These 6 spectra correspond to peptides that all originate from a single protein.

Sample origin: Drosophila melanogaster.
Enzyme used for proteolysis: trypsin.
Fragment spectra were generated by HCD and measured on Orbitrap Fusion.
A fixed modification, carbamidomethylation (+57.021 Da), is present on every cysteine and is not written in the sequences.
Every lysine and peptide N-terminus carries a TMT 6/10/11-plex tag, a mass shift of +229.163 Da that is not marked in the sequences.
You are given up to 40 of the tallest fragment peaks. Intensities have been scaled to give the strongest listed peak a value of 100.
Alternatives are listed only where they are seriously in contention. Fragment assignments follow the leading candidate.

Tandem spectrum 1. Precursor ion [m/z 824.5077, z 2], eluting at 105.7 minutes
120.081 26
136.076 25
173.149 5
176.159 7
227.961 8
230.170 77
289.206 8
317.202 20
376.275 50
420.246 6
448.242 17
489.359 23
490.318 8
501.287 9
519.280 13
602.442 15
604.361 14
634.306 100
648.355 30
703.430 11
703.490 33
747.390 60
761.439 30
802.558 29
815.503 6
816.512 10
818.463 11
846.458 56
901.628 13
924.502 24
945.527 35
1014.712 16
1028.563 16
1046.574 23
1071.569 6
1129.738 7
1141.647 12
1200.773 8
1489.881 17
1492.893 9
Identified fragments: y1 = 376.275, y2 = 489.359, y3 = 602.442, y4 = 703.490, y5 = 802.558, y6 = 901.628, y7 = 1014.712, y8 = 1129.738, y9 = 1200.773, b1 = 317.202, b2 = 448.242, b3 = 519.280, b4 = 634.306, b5 = 747.390, b6 = 846.458, b7 = 945.527, b8 = 1046.574, b8-H2O = 1028.563, b9-H2O = 1141.647, a1 = 289.206, a2 = 420.246, a6 = 818.463, parent-H2O²⁺ = 815.503, whole tag = 230.170
Suggested sequence: SMADLVVTLLK
Certainty: 99%
Lower-ranked matches: none

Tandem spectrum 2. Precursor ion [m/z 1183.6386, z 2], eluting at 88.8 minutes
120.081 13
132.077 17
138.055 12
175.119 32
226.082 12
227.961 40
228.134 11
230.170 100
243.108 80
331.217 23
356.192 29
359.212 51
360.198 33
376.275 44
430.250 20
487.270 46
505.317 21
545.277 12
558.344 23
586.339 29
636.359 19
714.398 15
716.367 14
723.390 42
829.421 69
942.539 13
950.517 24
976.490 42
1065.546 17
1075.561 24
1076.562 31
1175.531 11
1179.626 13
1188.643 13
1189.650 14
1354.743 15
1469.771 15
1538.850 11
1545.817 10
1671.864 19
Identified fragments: y1 = 376.275, y2 = 505.317, y3 = 636.359, y4 = 723.390, y6 = 950.517, y7 = 1065.546, b1 = 359.212, b2 = 430.250, b3 = 487.270, b4 = 586.339, b5 = 714.398, b6 = 829.421, b7 = 976.490, b8 = 1075.561, b9 = 1188.643, a1 = 331.217, a4 = 558.344, int VQ = 228.134, int AGVQ = 356.192, F immonium = 120.081, whole tag = 230.170, b8 13C = 1076.562, b9 13C = 1189.650
Suggested sequence: EAGVQDFVLLDQVSMEK
Certainty: 99%
Lower-ranked matches: none

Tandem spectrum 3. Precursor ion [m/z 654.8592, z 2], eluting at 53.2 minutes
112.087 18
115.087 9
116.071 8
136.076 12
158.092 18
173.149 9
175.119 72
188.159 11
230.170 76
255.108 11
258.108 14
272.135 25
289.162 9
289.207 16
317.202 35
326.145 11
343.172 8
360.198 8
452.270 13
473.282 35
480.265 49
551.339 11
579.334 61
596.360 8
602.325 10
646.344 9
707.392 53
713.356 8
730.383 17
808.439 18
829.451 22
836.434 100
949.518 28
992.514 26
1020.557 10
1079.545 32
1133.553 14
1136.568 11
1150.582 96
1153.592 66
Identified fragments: y1 = 175.119, y2 = 289.162, y3 = 360.198, y4 = 473.282, y5 = 602.325, y6 = 730.383, y7 = 829.451, y8 = 992.514, b1 = 317.202, b2 = 480.265, b3 = 579.334, b4 = 707.392, b5 = 836.434, b6 = 949.518, b7 = 1020.557, y1-NH3 = 158.092, y2-NH3 = 272.135, y3-NH3 = 343.172, y6-NH3 = 713.356, a1 = 289.207, a2 = 452.270, a3 = 551.339, a5 = 808.439, parent-NH3²⁺ = 646.344, int QE = 258.108, R-NH3 immonium = 112.087, Y immonium = 136.076, whole tag = 230.170
Suggested sequence: SYVQELANR
Certainty: 99%
Lower-ranked matches: none

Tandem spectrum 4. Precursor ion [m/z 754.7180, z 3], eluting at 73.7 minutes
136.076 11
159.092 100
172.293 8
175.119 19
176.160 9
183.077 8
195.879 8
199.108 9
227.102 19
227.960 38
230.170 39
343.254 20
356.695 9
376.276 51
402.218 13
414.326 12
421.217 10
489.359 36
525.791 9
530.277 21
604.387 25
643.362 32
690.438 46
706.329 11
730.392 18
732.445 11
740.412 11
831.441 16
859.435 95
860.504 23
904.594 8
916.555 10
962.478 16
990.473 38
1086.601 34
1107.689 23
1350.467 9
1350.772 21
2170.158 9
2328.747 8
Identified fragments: y1 = 376.276, y2 = 489.359, y3 = 604.387, y4 = 732.445, y6 = 860.504, y8 = 1086.601, b3 = 530.277, b4 = 643.362, b5 = 730.392, b6 = 859.435, b7 = 990.473, a6 = 831.441, a7 = 962.478, int PE-CO = 199.108, int PE = 227.102, W immonium = 159.092, whole tag = 230.170
Suggested sequence: DANLSEMWPEGAQDIK
Certainty: 99%
Lower-ranked matches: none

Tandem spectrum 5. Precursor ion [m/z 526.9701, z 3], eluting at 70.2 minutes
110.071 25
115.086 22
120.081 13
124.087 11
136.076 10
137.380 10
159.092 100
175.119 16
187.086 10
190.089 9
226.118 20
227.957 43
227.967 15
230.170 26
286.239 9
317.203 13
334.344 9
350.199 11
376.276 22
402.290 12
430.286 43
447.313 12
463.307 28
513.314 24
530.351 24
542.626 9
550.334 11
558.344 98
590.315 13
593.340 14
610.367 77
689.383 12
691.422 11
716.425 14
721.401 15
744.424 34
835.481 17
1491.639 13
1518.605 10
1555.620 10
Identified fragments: y1 = 175.119, y5 = 513.314, y6 = 610.367, y8 = 835.481, b1 = 317.203, b2 = 430.286, b3 = 558.344, b4 = 744.424, y6-NH3 = 593.340, y7-NH3 = 721.401, a2 = 402.290, a3 = 530.351, a4 = 716.425, int PQ = 226.118, W immonium = 159.092, whole tag = 230.170
Suggested sequence: SIQWPQPPLAGR
Certainty: 99%
Lower-ranked matches: none

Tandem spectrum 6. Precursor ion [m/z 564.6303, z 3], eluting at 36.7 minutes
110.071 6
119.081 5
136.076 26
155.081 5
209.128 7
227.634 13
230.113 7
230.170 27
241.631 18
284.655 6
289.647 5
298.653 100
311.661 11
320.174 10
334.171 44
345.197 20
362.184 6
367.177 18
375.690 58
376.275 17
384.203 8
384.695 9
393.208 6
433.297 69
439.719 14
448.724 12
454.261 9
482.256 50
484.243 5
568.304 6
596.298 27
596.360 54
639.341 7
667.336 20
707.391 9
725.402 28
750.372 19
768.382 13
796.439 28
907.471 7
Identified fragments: y1 = 376.275, y2 = 433.297, y3 = 596.360, y4 = 725.402, y5 = 796.439, b1 = 345.197, b2 = 482.256, b2²⁺ = 241.631, b3 = 596.298, b3²⁺ = 298.653, b4 = 667.336, b4²⁺ = 334.171, b5 = 768.382, b5²⁺ = 384.695, b6²⁺ = 448.724, b7²⁺ = 484.243, y4-H2O = 707.391, y6-NH3 = 907.471, b3-H2O²⁺ = 289.647, b5-H2O = 750.372, b5-H2O²⁺ = 375.690, b6-H2O²⁺ = 439.719, a2 = 454.261, a3 = 568.304, a4 = 639.341, int TQ = 230.113, H immonium = 110.071, Y immonium = 136.076, whole tag = 230.170
Suggested sequence: DHNATQAEYGK
Certainty: 99%
Lower-ranked matches: none

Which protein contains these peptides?
Unconventional myosin ID (Myo31DF, Q23978).

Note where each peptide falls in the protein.
EAGVQDFVLLDQVSMEK (6-22), DHNATQAEYGK (326-336), DANLSEMWPEGAQDIK (535-550), SMADLVVTLLK (566-576), SYVQELANR (733-741), SIQWPQPPLAGR (754-765).

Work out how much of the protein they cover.
Residue count: 76 covered of 1011 total (8%).